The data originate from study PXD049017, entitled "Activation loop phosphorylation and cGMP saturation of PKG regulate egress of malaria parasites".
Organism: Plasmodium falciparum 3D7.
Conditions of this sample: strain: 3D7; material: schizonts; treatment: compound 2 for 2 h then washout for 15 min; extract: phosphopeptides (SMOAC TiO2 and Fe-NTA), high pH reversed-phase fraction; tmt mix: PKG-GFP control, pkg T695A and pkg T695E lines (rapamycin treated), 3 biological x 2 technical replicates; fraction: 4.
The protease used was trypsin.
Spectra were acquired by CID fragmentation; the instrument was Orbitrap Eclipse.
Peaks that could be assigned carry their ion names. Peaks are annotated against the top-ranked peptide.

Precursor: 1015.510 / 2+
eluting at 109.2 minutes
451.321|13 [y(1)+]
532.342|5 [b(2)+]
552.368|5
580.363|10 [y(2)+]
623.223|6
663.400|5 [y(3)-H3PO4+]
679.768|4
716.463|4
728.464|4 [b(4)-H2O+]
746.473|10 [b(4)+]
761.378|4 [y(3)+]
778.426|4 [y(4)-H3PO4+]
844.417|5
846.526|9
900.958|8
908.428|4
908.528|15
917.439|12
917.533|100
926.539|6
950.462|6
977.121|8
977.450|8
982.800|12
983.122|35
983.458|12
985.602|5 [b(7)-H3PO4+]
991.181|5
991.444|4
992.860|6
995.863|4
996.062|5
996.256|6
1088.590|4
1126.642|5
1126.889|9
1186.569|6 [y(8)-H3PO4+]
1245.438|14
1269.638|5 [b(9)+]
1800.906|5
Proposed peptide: (+304.21)-NITIGS(+79.97)LADT(+79.97)EK(+304.21) - 0.98
Explained intensity: 18%
Bond coverage: 5 of 11
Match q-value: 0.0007
From protein: Uncharacterized protein (PF3D7_1227700, Q8I5E1)
Species: Plasmodium falciparum
Order not shown by the fragments: N1-I2, T3-I4, G5-D9